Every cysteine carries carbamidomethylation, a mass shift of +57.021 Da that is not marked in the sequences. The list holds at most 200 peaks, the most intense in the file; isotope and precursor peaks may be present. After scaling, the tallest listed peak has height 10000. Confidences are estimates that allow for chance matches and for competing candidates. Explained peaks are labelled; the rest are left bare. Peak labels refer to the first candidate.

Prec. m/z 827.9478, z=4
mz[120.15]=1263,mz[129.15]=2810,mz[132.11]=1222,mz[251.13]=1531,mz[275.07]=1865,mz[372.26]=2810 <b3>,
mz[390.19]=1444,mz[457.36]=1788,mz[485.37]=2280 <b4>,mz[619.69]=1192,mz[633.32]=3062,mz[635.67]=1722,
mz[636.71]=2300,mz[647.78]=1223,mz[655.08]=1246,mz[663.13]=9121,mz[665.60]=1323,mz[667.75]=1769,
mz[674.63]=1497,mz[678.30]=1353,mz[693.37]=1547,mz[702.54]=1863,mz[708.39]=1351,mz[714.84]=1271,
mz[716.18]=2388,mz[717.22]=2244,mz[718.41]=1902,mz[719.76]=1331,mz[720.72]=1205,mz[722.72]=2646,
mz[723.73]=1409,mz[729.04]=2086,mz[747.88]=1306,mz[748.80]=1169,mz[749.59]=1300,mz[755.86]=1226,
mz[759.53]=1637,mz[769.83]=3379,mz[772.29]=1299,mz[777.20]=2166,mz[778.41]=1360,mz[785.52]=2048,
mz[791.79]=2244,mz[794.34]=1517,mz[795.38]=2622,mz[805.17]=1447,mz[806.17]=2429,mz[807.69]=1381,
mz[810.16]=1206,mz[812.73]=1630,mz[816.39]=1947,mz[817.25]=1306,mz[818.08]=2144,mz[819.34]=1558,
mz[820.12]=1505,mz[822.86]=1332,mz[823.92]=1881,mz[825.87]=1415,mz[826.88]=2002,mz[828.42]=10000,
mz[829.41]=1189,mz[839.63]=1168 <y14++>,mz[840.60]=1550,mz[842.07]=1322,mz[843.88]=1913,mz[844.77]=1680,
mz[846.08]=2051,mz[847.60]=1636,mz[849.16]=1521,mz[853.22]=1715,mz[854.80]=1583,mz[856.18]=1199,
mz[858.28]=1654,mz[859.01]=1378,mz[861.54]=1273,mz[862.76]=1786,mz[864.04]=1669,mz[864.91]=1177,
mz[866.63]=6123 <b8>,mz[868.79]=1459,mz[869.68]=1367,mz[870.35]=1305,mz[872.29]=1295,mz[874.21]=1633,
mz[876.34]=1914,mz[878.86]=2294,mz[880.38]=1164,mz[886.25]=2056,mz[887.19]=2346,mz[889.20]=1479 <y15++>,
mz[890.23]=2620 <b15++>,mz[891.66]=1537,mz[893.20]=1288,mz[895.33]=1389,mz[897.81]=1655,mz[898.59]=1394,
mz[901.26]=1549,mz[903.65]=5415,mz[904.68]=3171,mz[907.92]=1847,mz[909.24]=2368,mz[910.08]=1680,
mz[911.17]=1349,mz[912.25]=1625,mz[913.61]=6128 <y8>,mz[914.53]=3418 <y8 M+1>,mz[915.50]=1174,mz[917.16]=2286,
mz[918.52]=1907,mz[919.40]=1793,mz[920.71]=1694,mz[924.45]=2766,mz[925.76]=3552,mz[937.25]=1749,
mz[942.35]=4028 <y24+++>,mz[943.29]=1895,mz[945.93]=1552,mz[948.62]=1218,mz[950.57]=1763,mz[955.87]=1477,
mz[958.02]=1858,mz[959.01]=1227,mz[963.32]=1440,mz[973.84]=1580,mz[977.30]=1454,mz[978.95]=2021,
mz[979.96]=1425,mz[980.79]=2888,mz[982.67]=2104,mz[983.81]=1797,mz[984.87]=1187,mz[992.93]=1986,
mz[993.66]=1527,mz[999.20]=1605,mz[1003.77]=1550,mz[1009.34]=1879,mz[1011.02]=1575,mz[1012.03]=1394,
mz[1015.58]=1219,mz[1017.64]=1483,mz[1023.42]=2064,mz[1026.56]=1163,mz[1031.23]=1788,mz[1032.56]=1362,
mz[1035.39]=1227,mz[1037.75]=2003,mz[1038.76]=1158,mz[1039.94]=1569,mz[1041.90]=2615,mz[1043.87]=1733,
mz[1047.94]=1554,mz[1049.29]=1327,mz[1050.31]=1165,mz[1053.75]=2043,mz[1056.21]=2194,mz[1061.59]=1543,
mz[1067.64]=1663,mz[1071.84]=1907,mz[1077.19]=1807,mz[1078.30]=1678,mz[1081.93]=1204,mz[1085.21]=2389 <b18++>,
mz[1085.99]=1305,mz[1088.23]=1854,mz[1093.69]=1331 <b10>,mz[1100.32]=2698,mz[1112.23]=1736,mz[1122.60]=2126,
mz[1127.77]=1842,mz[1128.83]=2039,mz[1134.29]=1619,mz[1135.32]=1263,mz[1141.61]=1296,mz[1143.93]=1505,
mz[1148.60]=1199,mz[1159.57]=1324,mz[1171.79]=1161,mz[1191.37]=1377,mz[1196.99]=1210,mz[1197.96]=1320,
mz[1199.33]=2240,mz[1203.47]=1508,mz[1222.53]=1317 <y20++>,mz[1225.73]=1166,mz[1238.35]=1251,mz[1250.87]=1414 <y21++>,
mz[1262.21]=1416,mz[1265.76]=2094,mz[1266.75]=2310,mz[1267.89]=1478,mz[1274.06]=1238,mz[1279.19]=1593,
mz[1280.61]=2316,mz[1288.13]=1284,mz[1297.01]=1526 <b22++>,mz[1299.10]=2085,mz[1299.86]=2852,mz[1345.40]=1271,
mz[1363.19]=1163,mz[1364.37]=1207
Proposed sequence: FSHLVQPGLNWRPVFFNEVKPVNVETVR
Confidence: 99%
Chemical formula: C155H234N42O39
Calculated monoisotopic mass: 3307.7618 Da
Error: +0.1 ppm
Bonds covered: 11 of 27
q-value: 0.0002
Protein match: Protein HflK (hflK, P57631)
Protein positions: 101-128
Neutral mass: 3307.762 Da

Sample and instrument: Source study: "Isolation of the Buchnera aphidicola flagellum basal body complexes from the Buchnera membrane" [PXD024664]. The biological source of the sample is Buchnera aphidicola str. APS (Acyrthosiphon pisum). Tests a procedure to isolate flagellum basal body complexes from the membrane of the aphid endosymbiont Buchnera aphidicola. Samples were taken at five successive purification steps (lysate, pH 10, first spin, third spin, final pellet) and analysed by proteomics to follow the enrichment of flagellum-related proteins. Experimental condition: strain: APS (symbiont of Acyrthosiphon pisum); material: Buchnera cells isolated from pea aphids; host: Acyrthosiphon pisum line LSR1, 4th instar. Proteins were proteolysed with trypsin. Recorded on Orbitrap Fusion. Fragment masses are of low resolution, good to about 0.5 m/z.